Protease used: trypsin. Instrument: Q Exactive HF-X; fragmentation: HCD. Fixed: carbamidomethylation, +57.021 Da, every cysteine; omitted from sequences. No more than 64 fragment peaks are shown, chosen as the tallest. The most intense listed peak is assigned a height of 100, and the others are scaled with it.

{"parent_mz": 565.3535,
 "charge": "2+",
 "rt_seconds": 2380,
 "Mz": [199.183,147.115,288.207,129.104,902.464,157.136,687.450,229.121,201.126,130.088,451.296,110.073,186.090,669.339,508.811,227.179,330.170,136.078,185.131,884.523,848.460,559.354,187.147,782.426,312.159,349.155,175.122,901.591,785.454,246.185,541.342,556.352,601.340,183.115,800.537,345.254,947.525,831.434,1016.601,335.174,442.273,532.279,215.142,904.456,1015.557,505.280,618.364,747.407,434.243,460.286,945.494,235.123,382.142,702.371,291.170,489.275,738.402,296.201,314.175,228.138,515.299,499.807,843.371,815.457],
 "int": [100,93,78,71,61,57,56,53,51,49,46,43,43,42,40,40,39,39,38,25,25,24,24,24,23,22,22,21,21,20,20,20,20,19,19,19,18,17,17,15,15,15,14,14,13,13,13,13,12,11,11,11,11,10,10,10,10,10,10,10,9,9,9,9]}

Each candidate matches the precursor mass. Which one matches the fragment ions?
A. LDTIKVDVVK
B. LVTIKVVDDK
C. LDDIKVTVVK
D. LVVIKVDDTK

Best fit: A
Matched b and y ions: 12 for A, 3 for B, 9 for C and 3 for D.

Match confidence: 99%
Peak assignments: 147.115 [y1] | 246.185 [y2] | 345.254 [y3] | 460.286 [y4] | 559.354 [y5] | 687.450 [y6] | 800.537 [y7] | 901.591 [y8] | 451.296 [y8++] | 508.811 [y9++] | 229.121 [b2] | 330.170 [b3] | 785.454 [b7] | 884.523 [b8] | 129.104 [y1-H2O] | 130.088 [y1-NH3] | 442.273 [y4-H2O] | 541.342 [y5-H2O] | 499.807 [y9-H2O++] | 312.159 [b3-H2O] | 201.126 [a2] | 556.352 [p-H2O++] | 314.175 [internal VDV]
Apparently also in the isolation window: AIVTEIAGTTR, charge 2, m/z 566.33; its peaks: 175.122 [y1] | 185.131 [b2] | 434.243 [y4] | 505.280 [y5] | 618.364 [y6] | 747.407 [y7] | 848.460 [y8] | 947.525 [y9]